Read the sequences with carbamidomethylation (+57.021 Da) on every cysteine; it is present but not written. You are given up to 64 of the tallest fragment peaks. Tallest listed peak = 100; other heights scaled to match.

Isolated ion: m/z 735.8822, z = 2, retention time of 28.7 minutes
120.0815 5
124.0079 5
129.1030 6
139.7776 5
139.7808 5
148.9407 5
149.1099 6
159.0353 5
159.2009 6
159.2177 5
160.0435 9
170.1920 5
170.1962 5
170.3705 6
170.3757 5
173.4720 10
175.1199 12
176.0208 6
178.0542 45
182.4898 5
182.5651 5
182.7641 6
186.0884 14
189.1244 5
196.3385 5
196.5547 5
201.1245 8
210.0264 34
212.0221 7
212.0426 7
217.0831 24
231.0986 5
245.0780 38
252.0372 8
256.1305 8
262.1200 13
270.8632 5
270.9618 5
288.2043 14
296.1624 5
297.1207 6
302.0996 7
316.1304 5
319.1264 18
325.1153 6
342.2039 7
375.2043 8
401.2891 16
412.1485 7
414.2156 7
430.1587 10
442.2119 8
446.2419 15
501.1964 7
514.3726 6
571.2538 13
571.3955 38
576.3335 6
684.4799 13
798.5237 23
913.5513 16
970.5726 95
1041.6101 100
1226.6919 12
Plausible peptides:
1. DEGQAGDNLGLLLR (99%)
Formula: C61H103N19O23
Share of listed intensity explained: 55%
Precursor neutral mass: 1469.750 Da
Specificity: one end was not made by the enzyme
Order taken from the database: D1-E2
Ions assigned: y(1) 175.1199, y(2) 288.2043, y(3) 401.2891, y(4) 514.3726, y(5) 571.3955, y(6) 684.4799, y(7) 798.5237, y(8) 913.5513, y(9) 970.5726, y(10) 1041.6101, y(12) 1226.6919, b(2) 245.0780, b(3) 302.0996, b(4) 430.1587, b(5) 501.1964, y(11)-H2O++ 576.3335, b(4)-H2O 412.1485, a(2) 217.0831, GQ internal 186.0884

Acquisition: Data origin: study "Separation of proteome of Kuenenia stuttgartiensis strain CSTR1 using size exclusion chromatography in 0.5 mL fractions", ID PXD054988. Sample source (organism): Candidatus Kuenenia stuttgartensis. Digestion enzyme: trypsin. Acquired on Orbitrap Fusion with HCD.